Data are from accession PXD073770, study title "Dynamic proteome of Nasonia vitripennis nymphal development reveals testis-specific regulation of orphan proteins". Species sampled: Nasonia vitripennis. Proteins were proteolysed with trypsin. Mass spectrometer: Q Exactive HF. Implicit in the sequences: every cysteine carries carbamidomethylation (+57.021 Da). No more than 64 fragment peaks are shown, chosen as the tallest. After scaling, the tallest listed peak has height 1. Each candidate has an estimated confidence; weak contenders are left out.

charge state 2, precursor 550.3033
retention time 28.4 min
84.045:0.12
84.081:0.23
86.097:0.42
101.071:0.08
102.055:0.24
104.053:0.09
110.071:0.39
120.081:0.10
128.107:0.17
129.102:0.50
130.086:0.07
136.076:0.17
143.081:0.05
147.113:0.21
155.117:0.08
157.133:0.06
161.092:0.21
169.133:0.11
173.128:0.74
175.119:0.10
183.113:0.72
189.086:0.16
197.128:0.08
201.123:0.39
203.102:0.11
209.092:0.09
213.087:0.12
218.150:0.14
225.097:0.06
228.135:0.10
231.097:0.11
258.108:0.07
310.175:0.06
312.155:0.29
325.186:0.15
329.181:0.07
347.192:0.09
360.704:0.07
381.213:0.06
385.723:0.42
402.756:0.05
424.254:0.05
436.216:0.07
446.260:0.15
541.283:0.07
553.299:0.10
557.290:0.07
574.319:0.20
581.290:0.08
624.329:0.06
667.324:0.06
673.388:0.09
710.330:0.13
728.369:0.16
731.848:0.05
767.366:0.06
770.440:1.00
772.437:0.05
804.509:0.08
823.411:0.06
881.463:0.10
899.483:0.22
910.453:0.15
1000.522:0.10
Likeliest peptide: VTEPVQVEAK - 99%
Explained intensity: 67% | Bond coverage: 9 of 9 | Observed mass: 1098.592 Da | Stretches of unproven order: none
Assignments:
  147.113 y(1) +K
  218.150 y(2) +A
  347.192 y(3) +E
  446.260 y(4) +V
  574.319 y(5) +Q
  673.388 y(6) +V
  770.440 y(7) +P
  385.723 y(7)²⁺
  899.483 y(8) +E
  1000.522 y(9) +T
  201.123 b(2) +VT
  129.102 y(1)-H2O
  130.086 y(1)-NH3
  329.181 y(3)-H2O
  557.290 y(5)-NH3
  881.463 y(8)-H2O
  183.113 b(2)-H2O
  312.155 b(3)-H2O
  173.128 a(2)
  169.133 int. PV-CO
  197.128 int. PV
  203.102 int. TE-CO
  213.087 int. TE-H2O
  228.135 int. VQ
  231.097 int. TE
  325.186 int. PVQ
  424.254 int. PVQV
  553.299 int. PVQVE
  84.045 immonium E-H2O
  84.081 immonium K-NH3
  101.071 immonium Q
  102.055 immonium E
Likely interfering peptide: TSSLEAEAYK, charge 2, m/z 549.77; its peaks: b(2) 189.086, y(2) 310.175, y(3) 381.213, y(5) 581.290, y(6) 710.330, y(8) 910.453